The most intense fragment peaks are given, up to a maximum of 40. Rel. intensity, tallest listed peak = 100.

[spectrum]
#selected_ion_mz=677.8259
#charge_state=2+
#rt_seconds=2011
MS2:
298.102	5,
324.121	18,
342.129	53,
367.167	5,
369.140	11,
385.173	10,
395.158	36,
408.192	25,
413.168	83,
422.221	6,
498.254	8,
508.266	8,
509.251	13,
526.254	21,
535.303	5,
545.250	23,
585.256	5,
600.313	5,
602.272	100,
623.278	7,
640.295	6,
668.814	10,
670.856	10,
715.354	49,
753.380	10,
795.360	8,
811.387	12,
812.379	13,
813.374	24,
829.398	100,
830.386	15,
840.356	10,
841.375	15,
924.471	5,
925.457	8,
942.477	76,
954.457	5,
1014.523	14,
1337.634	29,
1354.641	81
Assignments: {"408.19": "y3", "545.25": "y4", "602.27": "y5", "715.35": "y6", "829.40": "y7", "942.48": "y8", "342.13": "b3", "413.17": "b4", "526.25": "b5", "640.30": "b6", "753.38": "b7", "811.39": "y7-18", "812.38": "y7-17", "924.47": "y8-18", "925.46": "y8-17", "498.25": "y9-18^2", "324.12": "b3-18", "395.16": "b4-18", "385.17": "a4", "668.81": "parent-18^2", "1354.64": "parent"}
Suggested sequence: [Gln->pyro-Glu]-QETAINIGHSC[Propionamide]K, probability 99%
Modifications: cyclisation to pyroglutamate on the N-terminus and propionamide on C11 | Mass error: +1.9 ppm | Cleavages seen: 7 of 11 | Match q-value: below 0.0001 | Protein: Phospholipid-transporting ATPase IA (ATP8A1, Q9Y2Q0) | Taxon: Homo sapiens | Observed mass: 1353.637 Da | Order not shown by the fragments: Q1-T3, S10-K12

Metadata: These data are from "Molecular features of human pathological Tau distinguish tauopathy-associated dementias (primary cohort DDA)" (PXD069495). Species sampled: Homo sapiens. Experimental condition: material: cerebral cortex; clinical group: chronic traumatic encephalopathy; extract: sarkosyl-insoluble fraction. The digestion used trypsin. Which instrument? timsTOF Pro.